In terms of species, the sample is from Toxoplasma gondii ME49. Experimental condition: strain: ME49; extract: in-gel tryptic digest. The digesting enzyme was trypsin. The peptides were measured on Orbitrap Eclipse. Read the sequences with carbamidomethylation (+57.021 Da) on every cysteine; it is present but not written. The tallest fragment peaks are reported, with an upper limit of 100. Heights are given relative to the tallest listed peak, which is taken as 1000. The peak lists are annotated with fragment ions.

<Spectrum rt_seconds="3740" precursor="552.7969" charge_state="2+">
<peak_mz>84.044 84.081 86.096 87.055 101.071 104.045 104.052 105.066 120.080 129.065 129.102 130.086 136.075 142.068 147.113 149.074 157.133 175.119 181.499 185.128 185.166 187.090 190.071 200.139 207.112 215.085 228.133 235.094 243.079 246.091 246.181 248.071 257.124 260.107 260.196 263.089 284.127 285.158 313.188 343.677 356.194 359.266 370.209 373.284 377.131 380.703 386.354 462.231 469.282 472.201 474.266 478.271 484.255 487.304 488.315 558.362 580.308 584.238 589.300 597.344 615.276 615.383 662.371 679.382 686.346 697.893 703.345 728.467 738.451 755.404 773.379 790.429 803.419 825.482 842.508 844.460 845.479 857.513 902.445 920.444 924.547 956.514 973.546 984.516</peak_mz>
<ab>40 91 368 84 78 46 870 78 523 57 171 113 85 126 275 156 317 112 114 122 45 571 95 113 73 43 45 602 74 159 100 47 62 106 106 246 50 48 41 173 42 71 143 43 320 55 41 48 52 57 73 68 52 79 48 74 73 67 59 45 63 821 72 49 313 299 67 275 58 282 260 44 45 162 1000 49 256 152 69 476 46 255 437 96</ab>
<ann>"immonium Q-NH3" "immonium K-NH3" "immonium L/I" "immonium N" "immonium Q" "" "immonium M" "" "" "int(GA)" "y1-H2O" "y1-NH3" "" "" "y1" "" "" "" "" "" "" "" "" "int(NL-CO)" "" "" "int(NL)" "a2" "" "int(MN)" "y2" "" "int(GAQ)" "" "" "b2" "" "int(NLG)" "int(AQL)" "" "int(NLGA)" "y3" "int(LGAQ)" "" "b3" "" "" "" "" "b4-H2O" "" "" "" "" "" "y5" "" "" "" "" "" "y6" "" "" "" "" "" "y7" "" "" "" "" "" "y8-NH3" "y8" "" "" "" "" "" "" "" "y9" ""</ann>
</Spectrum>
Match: MMNLGAQLVK - 99%
Formula: C47H85N13O13S2; Monoisotopic mass: 1103.5831 Da; Mass error: -3.5 ppm; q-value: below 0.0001; Protein: Heat shock protein HSP60 (HSP60, A0A125YNH2); Location: 88-97; Organism: Toxoplasma gondii